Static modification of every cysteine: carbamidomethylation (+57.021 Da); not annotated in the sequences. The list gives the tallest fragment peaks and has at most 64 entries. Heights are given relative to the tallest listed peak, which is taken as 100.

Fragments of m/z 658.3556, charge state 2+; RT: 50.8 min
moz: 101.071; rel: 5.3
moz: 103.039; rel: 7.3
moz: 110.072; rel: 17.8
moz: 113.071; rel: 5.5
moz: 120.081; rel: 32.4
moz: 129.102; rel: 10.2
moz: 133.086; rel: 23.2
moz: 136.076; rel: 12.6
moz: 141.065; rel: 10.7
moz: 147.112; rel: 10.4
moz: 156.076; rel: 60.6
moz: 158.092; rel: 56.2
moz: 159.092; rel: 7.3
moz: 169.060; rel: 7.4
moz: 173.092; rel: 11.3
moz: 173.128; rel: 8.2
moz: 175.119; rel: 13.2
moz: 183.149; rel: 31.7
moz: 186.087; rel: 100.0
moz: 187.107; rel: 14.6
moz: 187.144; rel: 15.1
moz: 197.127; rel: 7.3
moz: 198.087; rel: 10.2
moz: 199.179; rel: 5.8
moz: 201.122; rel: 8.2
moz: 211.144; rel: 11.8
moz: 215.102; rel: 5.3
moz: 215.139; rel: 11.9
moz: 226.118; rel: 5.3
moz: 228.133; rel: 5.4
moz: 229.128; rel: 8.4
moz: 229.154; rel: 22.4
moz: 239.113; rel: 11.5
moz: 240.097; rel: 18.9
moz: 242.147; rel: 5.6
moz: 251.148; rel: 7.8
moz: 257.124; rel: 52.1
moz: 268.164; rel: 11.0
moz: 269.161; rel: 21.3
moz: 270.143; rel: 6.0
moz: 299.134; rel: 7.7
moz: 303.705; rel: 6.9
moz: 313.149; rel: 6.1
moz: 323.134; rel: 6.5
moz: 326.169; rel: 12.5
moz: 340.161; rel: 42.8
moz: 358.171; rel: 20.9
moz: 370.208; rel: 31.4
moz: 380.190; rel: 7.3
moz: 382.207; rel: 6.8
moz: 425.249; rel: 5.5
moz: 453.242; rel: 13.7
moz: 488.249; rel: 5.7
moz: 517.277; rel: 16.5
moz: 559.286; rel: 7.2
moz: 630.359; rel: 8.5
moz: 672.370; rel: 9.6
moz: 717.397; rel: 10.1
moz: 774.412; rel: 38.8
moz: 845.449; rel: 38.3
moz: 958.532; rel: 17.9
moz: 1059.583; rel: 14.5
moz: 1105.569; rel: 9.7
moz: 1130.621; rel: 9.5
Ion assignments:
110.07: imm H
120.08: imm F
156.08: y1
158.09: a2
169.06: b2-NH3
173.09: int(AT)
173.13: int(SL-CO)
186.09: b2
187.14: int(TL-CO)
197.13: int(TL-H2O)
201.12: int(SL)
215.14: int(TL)
229.13: a3
239.11: b3-H2O
240.10: b3-NH3
242.15: int(LAG)
251.15: y2-H2O
257.12: b3
269.16: y2
340.16: b4-H2O
358.17: b4
370.21: y3
453.24: b5-H2O
517.28: y4
630.36: y5
717.40: y6
774.41: y7
845.45: y8
958.53: y9
1059.58: y10
1130.62: y11
Proposed peptide: NAATLAGSLFTLH
Confidence: 99%
Formula: C59H94N16O18; Monoisotopic mass: 1314.6932 Da; Intensity explained: 69%; Bonds covered: 11 of 12; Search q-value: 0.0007; Observed mass: 1314.697 Da; Stretches of unproven order: N1-A2

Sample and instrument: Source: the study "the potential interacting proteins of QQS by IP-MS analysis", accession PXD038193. Biological source: Arabidopsis thaliana. Experimental condition: material: anthers; time: flower stage 12-15; genotype: QQS overexpression (35S:QQS-Flag); extract: anti-FLAG immunoprecipitation. Enzymatic digestion was performed using trypsin. Fragmentation by HCD; spectra measured on LTQ.